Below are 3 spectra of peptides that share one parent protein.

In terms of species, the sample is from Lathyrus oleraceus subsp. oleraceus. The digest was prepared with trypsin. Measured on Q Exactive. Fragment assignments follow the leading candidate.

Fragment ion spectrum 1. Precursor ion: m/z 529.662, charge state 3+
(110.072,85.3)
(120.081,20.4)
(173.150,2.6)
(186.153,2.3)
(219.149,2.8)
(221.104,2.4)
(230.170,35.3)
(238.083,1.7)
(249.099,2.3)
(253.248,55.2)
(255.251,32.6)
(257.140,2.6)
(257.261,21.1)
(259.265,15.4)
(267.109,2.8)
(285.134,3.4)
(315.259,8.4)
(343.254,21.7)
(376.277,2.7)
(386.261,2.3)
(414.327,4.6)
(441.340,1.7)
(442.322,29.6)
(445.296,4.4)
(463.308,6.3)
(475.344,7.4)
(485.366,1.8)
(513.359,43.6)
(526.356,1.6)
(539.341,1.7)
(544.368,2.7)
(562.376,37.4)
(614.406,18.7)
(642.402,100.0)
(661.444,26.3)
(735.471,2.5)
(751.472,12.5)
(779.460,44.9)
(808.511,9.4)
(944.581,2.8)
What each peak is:
immonium H	110.072
immonium F	120.081
tag ion	230.170
internal EH-H2O	249.099
internal HF-CO	257.140
internal EH	267.109
internal HF	285.134
a(1)	315.259
b(1)	343.254
a(2)	414.327
b(2)	442.322
internal SK[TMT6plex]	445.296
y(2)	475.344
a(3)	485.366
b(3)	513.359
y(3)-H2O	544.368
y(3)	562.376
a(4)	614.406
b(4)	642.402
y(4)	661.444
b(5)	779.460
y(5)	808.511
Sequence: [TMT6plex]-LVAEHFVSK[TMT6plex]V (prob. 0.99)

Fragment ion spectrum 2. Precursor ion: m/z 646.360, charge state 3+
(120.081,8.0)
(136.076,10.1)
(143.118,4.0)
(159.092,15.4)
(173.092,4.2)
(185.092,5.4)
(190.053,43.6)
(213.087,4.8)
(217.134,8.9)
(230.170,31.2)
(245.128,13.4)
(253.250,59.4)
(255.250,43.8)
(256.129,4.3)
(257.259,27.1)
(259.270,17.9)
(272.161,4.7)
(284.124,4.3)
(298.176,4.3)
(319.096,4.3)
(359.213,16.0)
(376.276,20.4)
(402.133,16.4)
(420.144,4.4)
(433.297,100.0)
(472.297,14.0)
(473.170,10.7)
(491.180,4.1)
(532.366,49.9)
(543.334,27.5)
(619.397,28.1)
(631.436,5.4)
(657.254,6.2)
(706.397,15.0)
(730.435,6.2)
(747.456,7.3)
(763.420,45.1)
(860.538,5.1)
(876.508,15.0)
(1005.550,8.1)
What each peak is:
internal TA	173.092
b(1)	190.053
tag ion	230.170
internal LTG	272.161
b(2)	319.096
y(1)	376.276
b(3)-H2O	402.133
b(3)	420.144
y(2)	433.297
b(4)-H2O	473.170
b(4)	491.180
y(3)	532.366
y(4)	619.397
y(5)-NH3	730.435
y(5)	747.456
y(6)	860.538
Sequence: [Acetyl]-M[Oxidation]ETATTLTGLLQSVGK[TMT6plex] (prob. 0.90)
Likely co-fragmented peptide: [TMT6plex]-EIAYGLEASDQPFIWVVGK[TMT6plex] (4+), giving b(2) 472.297, b(3) 543.334, y(4) 631.436, b(4) 706.397, b(5) 763.420, b(6) 876.508, b(7) 1005.550

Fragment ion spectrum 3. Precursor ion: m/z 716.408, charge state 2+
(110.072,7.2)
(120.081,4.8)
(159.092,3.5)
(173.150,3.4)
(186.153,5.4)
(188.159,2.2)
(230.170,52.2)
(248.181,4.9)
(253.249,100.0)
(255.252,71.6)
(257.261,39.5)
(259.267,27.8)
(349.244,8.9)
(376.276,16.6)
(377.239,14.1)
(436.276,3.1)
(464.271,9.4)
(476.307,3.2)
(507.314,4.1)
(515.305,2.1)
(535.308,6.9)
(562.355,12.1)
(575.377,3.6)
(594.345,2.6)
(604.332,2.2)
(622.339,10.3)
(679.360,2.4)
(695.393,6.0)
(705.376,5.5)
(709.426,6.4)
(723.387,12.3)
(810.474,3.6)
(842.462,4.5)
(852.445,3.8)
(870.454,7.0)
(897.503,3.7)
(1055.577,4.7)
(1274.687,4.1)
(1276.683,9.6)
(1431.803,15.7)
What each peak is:
immonium F	120.081
immonium W	159.092
tag ion	230.170
a(1)	349.244
y(1)	376.276
b(1)	377.239
a(2)	436.276
b(2)	464.271
a(3)	507.314
b(3)	535.308
y(2)	562.355
a(4)	594.345
b(4)-H2O	604.332
b(4)	622.339
a(5)	695.393
b(5)-H2O	705.376
y(3)	709.426
b(5)	723.387
y(4)	810.474
a(6)	842.462
b(6)-H2O	852.445
b(6)	870.454
y(5)	897.503
y(7)	1055.577
p	1431.803
Sequence: [TMT6plex]-FSASTFWK[TMT6plex] (prob. 0.99)

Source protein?
Oxalate--CoA ligase (KIW84_012863, A0A9D5GWX9, Pisum sativum).

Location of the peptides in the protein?
METATTLTGLLQSVGK (1-16), FSASTFWK (247-254), LVAEHFVSKV (512-521).

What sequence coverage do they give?
The protein has 521 residues and they cover 34 of them (7%).